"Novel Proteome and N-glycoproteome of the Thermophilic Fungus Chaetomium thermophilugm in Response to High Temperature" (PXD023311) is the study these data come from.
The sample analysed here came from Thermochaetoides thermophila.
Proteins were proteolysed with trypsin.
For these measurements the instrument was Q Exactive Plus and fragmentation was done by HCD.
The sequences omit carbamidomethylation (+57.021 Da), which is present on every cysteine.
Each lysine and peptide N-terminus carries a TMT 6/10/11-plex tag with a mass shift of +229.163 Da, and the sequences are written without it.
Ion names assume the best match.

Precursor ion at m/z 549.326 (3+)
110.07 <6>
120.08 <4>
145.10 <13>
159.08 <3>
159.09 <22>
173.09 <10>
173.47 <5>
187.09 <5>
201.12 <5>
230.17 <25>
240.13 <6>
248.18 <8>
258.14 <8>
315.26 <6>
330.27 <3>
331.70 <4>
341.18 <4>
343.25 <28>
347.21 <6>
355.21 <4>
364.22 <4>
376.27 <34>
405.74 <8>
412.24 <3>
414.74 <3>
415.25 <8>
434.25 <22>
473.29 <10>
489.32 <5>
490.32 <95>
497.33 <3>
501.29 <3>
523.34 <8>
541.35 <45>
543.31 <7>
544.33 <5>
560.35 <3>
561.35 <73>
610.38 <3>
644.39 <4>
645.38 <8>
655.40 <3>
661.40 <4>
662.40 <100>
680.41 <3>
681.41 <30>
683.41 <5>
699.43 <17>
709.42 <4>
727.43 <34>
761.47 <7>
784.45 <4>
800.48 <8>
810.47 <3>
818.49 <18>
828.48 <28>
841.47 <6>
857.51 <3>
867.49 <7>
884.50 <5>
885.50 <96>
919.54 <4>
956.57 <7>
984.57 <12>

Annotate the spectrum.
y1 (376.27) | y2 (490.32) | y3 (561.35) | y4 (662.40) | y4^2 (331.70) | y5 (761.47) | y6 (818.49) | y7 (919.54) | b1 (343.25) | b3 (541.35) | b4 (727.43) | b5 (828.48) | b6 (885.50) | b7 (984.57) | y2-NH3 (473.29) | y3-NH3 (544.33) | y4-H2O (644.39) | y4-NH3 (645.38) | y6-H2O (800.48) | b3-H2O (523.34) | b4-H2O (709.42) | b5-H2O (810.47) | b6-H2O (867.49) | a1 (315.26) | a6 (857.51) | a7 (956.57) | int(TA-CO) (145.10) | int(TG) (159.08) | int(TA) (173.09) | int(VT) (201.12) | int(TGV-H2O) (240.13) | int(TGV) (258.14) | immonium W (159.09) | intact tag (230.17)

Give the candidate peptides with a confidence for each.
LPTWTGVTANK [high]

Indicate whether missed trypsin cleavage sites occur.
It has none.

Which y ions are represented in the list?
y1, y2, y3, y4, y5, y6 and y7.